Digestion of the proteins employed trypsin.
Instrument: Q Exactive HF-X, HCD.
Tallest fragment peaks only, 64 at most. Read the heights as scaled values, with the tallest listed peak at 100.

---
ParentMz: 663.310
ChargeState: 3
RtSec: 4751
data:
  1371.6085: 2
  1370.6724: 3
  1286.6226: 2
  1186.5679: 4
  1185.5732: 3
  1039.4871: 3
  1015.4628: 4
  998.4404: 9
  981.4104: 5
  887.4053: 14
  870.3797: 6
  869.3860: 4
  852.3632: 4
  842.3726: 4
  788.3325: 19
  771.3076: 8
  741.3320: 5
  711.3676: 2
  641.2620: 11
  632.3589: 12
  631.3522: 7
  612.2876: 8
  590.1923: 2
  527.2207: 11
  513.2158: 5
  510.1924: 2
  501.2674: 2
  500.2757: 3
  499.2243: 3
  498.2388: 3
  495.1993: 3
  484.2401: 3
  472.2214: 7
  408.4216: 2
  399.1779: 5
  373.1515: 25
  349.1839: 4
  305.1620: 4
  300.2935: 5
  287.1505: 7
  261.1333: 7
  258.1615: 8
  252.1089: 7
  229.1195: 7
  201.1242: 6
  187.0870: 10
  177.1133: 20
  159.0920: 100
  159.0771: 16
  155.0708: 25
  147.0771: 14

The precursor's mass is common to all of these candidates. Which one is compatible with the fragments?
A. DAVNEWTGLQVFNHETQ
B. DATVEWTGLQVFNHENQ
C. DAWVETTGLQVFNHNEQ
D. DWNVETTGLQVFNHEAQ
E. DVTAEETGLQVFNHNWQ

DAWVETTGLQVFNHNEQ, listed as C.

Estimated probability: 99%
Peak identities:
| m/z | ion |
|---|---|
| 147.0771 | y1 |
| 527.2207 | y4 |
| 641.2620 | y5 |
| 788.3325 | y6 |
| 887.4053 | y7 |
| 1015.4628 | y8 |
| 1185.5732 | y10 |
| 1286.6226 | y11 |
| 373.1515 | b3 |
| 472.2214 | b4 |
| 510.1924 | y4-17 |
| 771.3076 | y6-17 |
| 869.3860 | y7-18 |
| 870.3797 | y7-17 |
| 998.4404 | y8-17 |
| 499.2243 | y8-18^2 |
| 842.3726 | b8-18 |
| 159.0771 | a2 |
| 201.1242 | int(VE-28) |
| 229.1195 | int(VE) |
| 252.1089 | int(NH) |
| 399.1779 | int(FNH) |
| 495.1993 | int(NHNE) |
| 159.0920 | immonium W |
| 1186.5679 | y10 iso1 |